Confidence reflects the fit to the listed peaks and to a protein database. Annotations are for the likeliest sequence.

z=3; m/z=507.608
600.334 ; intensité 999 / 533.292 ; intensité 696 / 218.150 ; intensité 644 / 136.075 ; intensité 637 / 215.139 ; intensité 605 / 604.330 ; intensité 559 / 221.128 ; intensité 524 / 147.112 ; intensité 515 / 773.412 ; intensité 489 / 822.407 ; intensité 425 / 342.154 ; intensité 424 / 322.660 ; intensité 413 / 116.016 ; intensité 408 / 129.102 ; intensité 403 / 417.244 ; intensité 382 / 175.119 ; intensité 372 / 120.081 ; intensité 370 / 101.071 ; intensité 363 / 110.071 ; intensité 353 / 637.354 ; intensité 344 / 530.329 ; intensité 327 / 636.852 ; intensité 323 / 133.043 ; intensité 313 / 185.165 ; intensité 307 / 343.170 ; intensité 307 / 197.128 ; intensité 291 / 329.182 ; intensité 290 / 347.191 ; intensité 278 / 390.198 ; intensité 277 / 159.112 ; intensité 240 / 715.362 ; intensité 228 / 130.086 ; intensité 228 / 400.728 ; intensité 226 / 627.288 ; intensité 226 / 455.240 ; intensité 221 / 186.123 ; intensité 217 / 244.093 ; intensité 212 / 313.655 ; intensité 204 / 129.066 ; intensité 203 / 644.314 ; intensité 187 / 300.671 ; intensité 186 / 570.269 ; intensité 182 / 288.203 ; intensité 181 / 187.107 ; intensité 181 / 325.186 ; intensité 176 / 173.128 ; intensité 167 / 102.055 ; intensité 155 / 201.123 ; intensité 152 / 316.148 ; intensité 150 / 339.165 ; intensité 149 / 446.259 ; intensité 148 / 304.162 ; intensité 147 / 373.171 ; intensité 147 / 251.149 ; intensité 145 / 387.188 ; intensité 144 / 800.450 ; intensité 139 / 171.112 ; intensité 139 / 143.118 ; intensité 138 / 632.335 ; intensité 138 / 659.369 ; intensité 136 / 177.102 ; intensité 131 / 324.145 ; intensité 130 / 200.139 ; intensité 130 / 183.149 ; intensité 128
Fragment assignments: 600.334 = y5, 215.139 = b2, 147.112 = y1, 822.407 = b7, 129.102 = y1-H2O, 110.071 = imm. H, 197.128 = b2-H2O, 390.198 = y3, 130.086 = y1-NH3, 455.240 = y8-H2O(2+), 300.671 = y5(2+), 325.186 = PIN internal, 102.055 = imm. E, 373.171 = y3-NH3
Peptide candidates: {"LTIHENNVPINEK": 0.85}
Elemental formula: C66H109N19O22
Backbone bonds with an ion: 5 of 12
Neutral mass: 1519.802 Da
Termini: one end was not made by the enzyme
Residues the ladder does not order: L1-T2, I3-N7, P9-I10, N11-E12

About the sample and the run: In terms of species, the sample is from Arabidopsis thaliana. The sample: material: anthers; time: flower stage 12-15; genotype: wild type; extract: anti-FLAG immunoprecipitation. Peptides were generated by digestion with trypsin. Tandem mass spectra were obtained on LTQ by means of HCD fragmentation.